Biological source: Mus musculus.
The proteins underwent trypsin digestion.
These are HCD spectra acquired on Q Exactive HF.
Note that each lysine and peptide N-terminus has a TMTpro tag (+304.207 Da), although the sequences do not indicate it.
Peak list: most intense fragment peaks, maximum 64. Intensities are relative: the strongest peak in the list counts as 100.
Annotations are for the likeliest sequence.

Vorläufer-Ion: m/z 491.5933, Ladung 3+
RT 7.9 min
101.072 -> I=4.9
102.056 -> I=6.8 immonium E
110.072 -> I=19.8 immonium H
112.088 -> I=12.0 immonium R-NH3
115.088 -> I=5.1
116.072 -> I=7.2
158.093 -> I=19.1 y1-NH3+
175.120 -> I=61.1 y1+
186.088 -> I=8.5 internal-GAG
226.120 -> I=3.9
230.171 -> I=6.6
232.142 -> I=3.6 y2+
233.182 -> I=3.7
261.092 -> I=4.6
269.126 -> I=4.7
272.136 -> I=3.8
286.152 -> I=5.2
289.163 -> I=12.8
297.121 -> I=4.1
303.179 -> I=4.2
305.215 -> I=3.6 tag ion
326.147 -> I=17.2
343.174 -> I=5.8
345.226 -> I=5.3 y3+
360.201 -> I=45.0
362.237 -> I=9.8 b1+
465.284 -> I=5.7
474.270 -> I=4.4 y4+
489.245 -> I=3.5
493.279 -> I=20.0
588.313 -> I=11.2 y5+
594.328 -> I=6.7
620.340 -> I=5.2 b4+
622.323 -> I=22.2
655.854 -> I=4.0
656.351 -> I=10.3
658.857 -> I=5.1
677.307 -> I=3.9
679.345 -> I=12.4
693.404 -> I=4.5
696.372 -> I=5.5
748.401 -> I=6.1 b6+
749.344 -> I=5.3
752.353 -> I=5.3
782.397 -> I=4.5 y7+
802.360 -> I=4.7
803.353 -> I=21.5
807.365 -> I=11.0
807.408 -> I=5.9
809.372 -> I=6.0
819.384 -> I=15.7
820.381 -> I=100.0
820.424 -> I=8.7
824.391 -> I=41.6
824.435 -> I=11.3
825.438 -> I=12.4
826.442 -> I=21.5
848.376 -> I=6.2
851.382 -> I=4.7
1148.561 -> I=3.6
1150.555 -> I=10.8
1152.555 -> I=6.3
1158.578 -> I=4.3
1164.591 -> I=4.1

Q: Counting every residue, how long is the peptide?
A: 12 residues in total.

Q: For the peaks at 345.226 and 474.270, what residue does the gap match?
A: Difference 129.044, in line with glutamate (E) (residue mass 129.043).

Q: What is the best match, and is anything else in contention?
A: {"GNSGAGHNEIGR": 0.99}

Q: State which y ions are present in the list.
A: y1, y2, y3, y4, y5 and y7.